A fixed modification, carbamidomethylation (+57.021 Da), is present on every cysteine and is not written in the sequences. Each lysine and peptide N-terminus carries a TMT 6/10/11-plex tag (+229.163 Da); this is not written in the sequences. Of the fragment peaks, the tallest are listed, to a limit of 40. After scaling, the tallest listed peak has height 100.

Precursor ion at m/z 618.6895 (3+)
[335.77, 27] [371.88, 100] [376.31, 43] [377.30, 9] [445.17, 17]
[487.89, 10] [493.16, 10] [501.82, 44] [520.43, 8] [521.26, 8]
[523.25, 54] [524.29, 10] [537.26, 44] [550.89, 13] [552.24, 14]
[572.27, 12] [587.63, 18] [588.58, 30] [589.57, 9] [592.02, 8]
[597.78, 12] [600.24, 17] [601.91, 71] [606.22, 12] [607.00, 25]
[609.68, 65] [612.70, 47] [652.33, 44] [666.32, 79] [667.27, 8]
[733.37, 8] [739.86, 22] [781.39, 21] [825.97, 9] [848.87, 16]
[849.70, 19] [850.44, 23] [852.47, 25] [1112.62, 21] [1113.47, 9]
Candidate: RLQDFLAEEFK
Estimated probability: 0.99
Lower-ranked matches: none in contention
Molecular formula: C80[13C]8H138N18[15N]2O23; Theoretical neutral mass: 1853.0453 Da; Share of listed intensity explained: 63%; Cleavages seen: 7 of 10
Peaks accounted for:
b4²⁺ 371.88
y1 376.31
y1 M+1 377.30
b5²⁺ 445.17
b6²⁺ 501.82
y2 523.25
y2 M+1 524.29
b7²⁺ 537.26
b8²⁺ 601.91
prec-H2O³⁺ 612.70
y3 652.33
b9²⁺ 666.32
b10²⁺ 739.86
y4 781.39
y5 852.47
y7 1112.62
y7 M+1 1113.47

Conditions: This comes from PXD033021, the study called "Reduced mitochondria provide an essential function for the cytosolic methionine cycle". Source organism: Paratrimastix pyriformis. The digesting enzyme was trypsin. Run on Orbitrap Fusion, fragmented with CID. Fragment masses are of low resolution, good to about 0.5 m/z.